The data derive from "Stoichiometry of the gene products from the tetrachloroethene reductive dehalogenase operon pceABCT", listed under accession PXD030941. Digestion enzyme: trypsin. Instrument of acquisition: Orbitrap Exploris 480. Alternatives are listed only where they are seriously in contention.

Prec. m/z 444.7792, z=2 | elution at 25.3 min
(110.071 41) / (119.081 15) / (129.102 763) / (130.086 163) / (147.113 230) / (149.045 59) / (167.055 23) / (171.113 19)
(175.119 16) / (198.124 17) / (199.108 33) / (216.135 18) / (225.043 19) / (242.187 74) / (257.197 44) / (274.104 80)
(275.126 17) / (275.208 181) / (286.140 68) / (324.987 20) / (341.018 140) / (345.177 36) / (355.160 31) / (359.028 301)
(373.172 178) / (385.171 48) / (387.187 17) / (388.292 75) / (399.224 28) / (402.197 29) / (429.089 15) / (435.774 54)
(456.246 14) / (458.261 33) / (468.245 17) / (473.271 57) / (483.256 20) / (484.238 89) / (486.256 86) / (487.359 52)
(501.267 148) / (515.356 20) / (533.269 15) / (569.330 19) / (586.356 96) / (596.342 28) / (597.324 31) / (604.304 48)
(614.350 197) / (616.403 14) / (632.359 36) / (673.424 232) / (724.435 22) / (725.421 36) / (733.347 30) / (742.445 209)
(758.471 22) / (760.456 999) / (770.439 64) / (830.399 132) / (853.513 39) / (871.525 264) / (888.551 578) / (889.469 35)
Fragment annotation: 147.113 y1; 275.208 y2; 388.292 y3; 487.359 y4; 616.403 y5; 673.424 y6; 760.456 y7; 216.135 b2; 402.197 b4; 501.267 b5; 614.350 b6; 742.445 b7; 129.102 y1-H2O; 130.086 y1-NH3; 257.197 y2-H2O; 198.124 b2-H2O; 199.108 b2-NH3; 385.171 b4-NH3; 483.256 b5-H2O; 484.238 b5-NH3; 596.342 b6-H2O; 597.324 b6-NH3; 724.435 b7-H2O; 725.421 b7-NH3; 473.271 a5; 586.356 a6; 435.774 parent-H2O^2; 888.551 parent; 242.187 int(IK); 274.104 int(SGE); 286.140 int(GEV); 373.172 int(SGEV); 399.224 int(GEVI)
Sequences that fit:
- KSGEVIKK (0.99)
Elemental formula: C39H73N11O12
Calculated monoisotopic mass: 887.5440 Da
Precursor error: -0.2 ppm
Backbone bonds with an ion: 7 of 7
Order not fixed by the main ion series: none